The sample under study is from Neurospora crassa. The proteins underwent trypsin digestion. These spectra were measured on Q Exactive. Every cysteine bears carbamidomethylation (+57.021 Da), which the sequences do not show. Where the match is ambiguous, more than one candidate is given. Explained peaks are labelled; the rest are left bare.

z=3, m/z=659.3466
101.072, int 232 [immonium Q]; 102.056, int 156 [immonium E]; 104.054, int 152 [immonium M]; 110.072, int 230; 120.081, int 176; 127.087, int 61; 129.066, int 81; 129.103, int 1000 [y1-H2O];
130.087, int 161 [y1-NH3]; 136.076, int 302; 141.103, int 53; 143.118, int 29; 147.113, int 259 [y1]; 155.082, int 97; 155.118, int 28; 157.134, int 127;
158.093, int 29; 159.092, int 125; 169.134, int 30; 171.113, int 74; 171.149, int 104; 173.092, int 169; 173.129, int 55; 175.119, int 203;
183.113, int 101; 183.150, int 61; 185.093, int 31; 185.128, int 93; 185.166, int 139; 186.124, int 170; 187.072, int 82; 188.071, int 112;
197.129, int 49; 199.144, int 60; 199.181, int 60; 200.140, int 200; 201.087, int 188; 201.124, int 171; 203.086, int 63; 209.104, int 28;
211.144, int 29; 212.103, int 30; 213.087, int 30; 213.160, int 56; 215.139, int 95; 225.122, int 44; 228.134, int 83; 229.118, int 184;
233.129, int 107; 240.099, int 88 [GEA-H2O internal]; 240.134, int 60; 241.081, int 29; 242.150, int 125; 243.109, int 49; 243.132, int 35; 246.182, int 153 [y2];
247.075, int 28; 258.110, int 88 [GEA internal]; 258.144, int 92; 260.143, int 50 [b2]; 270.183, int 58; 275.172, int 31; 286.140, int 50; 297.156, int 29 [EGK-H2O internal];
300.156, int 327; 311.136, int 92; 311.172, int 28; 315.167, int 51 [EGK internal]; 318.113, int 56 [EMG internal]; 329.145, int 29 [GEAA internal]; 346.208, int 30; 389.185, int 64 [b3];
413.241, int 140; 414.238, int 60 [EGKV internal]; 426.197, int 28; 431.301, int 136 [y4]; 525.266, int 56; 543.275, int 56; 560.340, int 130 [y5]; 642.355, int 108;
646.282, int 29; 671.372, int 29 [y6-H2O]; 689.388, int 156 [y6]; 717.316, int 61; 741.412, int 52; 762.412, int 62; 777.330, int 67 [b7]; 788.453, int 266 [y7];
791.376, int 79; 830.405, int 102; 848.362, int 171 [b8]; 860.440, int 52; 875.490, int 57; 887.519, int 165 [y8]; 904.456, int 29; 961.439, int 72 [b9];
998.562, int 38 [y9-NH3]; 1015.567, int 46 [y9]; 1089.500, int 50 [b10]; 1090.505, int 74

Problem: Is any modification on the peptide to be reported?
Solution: None to report.

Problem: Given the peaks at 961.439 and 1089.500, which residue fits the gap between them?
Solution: A residue mass of 128.059, that of glutamine (Q), matches the observed gap of 128.061.

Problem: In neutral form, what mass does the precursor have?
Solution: By the relation M = (m/z − 1.00728) × 3, M is 1975.018 Da.

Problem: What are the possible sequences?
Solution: MKEMGEAALQVVEEGKVK [99%]

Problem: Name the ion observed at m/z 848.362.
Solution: The ion b8 gives the peak at m/z 848.362; it corresponds to the first 8 residues (MKEMGEAA), charge 1+.

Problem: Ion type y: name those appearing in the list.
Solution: y1, y2, y4, y5, y6, y7, y8 and y9.

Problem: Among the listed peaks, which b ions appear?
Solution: b2, b3, b7, b8, b9 and b10.

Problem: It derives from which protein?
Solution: Valine--tRNA ligase, mitochondrial (cyt-20, P28350), residues 515 to 532.